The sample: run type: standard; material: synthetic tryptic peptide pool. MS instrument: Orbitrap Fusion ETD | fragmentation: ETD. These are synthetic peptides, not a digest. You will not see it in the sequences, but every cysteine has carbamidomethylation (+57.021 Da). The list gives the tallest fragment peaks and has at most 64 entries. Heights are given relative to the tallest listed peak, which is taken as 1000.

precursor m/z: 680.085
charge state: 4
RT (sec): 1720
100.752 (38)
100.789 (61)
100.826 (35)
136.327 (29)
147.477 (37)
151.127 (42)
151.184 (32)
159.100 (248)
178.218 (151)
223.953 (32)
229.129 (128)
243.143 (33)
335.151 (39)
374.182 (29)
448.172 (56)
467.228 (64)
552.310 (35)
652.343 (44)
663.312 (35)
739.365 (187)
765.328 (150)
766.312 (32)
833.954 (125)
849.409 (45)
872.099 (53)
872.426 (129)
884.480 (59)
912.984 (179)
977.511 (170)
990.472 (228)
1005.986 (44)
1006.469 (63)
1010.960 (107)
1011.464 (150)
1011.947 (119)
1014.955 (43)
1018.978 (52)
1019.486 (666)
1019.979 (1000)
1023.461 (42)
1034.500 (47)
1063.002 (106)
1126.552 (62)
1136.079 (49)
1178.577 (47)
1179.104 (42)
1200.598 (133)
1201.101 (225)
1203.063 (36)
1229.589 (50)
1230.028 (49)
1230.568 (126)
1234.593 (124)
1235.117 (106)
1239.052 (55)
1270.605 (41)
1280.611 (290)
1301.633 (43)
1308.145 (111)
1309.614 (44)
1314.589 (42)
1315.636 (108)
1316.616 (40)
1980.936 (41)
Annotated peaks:
| m/z | ion |
|---|---|
| 335.151 | y2 +CR |
| 159.100 | z1 +R |
| 448.172 | z3 +EC |
| 990.472 | z17 2+ |
| 1126.552 | z20 2+ +KGS |
| 872.099 | z23 3+ +FSQ |
| 467.228 | c4 |
| 652.343 | c6 +KG |
| 739.365 | c7 +S |
| 833.954 | c15 2+ |
| 884.480 | c16 2+ +T |
| 912.984 | c17 2+ +G |
| 977.511 | c18 2+ +E |
| 1136.079 | c21 2+ +GPY |
| 1200.598 | c22 2+ +E |
| 1280.611 | c23 2+ +C |
| 766.312 | z6+H |
| 872.426 | z23 3+ iso1 |
| 1201.101 | c22 2+ iso1 |
Best hit: SFSQKGSLISHQLVHTGEGPYECR, probability 90%
Elemental formula: C117H181N35O38S; Share of listed intensity explained: 35%; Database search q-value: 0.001; Measured neutral mass: 2716.311 Da; Order not shown by the fragments: F2-Q4, K5-G6, L8-H15, G19-Y21